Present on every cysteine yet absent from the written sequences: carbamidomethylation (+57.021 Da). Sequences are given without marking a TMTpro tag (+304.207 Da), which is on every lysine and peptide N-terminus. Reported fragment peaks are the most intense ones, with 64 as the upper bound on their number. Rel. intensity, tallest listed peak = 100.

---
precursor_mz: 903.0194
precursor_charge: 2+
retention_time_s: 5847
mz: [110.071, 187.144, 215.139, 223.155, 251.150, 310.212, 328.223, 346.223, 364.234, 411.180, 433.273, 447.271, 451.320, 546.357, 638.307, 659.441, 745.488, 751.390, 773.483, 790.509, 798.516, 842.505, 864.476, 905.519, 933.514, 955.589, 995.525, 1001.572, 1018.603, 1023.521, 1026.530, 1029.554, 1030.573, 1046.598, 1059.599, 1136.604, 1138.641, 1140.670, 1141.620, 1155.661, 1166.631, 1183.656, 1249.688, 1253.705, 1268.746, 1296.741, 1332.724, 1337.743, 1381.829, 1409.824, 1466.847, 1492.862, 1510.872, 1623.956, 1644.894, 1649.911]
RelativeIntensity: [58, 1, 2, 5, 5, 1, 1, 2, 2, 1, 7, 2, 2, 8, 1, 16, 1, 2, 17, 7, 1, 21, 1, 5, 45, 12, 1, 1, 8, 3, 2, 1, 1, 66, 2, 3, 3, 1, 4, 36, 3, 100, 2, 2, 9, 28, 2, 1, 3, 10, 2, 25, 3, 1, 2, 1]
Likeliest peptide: QLLNCLHIITLY 99%
Modifications: only the fixed ones
Theoretical neutral mass: 1804.0242 Da
Precursor error: +0.0 ppm
Intensity explained: 84%
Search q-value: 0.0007
Termini: one end was not made by the enzyme
Peak identities: immonium H 110.071, IT-CO internal 187.144, IT internal 215.139, LH-CO internal 223.155, LH internal 251.150, IIT-H2O internal 310.212, IIT internal 328.223, LHI internal 364.234, CLH internal 411.180, b1+ 433.273, b2+ 546.357, b3+ 659.441, a4+ 745.488, b4+ 773.483, a5+ 905.519, b5+ 933.514, a6+ 1018.603, b6+ 1046.598, a7+ 1155.661, b7-NH3+ 1166.631, b7+ 1183.656, a8+ 1268.746, b8+ 1296.741, a9+ 1381.829, b9+ 1409.824, b10-H2O+ 1492.862, b10+ 1510.872, b11+ 1623.956

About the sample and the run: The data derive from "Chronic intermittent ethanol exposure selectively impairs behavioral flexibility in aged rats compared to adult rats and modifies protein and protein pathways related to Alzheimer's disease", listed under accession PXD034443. The biological source of the sample is Rattus norvegicus. Sample conditions: material: hippocampus; time: young adult (8 weeks old at start); tmt mix: ethanol gavage and water gavage rats; fraction: 20. Cleaved with trypsin. Measured on Q Exactive HF.